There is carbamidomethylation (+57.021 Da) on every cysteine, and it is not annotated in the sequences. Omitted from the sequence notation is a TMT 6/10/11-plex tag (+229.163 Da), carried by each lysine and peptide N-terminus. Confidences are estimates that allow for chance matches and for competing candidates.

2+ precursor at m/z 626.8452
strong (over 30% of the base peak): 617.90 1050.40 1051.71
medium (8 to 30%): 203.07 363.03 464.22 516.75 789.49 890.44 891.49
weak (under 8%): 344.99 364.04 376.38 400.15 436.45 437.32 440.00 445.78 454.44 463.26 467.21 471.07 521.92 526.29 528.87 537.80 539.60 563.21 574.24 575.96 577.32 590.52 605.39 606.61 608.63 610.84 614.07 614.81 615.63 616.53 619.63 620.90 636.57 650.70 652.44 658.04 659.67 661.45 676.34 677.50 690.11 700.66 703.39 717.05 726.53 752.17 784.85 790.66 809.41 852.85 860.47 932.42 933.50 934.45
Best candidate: LGYILTCPS
Confidence: 0.99
Explained intensity: 65%
Precursor neutral mass: 1251.676 Da
Order taken from the database: L1-Y3, P8-S9
Peak identities:
- 1050.40: b7
- 617.90: p-H2O++
- 203.07: y2
- 789.49: b5
- 890.44: b6
- 363.03: y3
- 464.22: y4
- 891.49: b6 13C
- 676.34: b4
- 577.32: y5
- 790.66: b5 13C
- 690.11: y6
- 563.21: b3
- 344.99: y3-H2O
- 677.50: b4 13C
- 364.04: y3 13C

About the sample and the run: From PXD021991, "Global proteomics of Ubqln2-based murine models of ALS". Species listed for the study: Homo sapiens and Mus musculus. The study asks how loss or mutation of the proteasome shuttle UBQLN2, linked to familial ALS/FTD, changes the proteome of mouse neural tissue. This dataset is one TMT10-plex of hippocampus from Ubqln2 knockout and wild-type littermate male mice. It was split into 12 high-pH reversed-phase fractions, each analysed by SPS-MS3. Recorded for this sample: material: hippocampus; tmt channels: Ubqln2 knockout and wild type littermates mixed; method: TMT10-plex SPS-MS3, Orbitrap Fusion; fraction: 8. The peptides result from digestion with trypsin. Ions fragmented via CID. The fragment scans are low resolution (about ±0.5 m/z).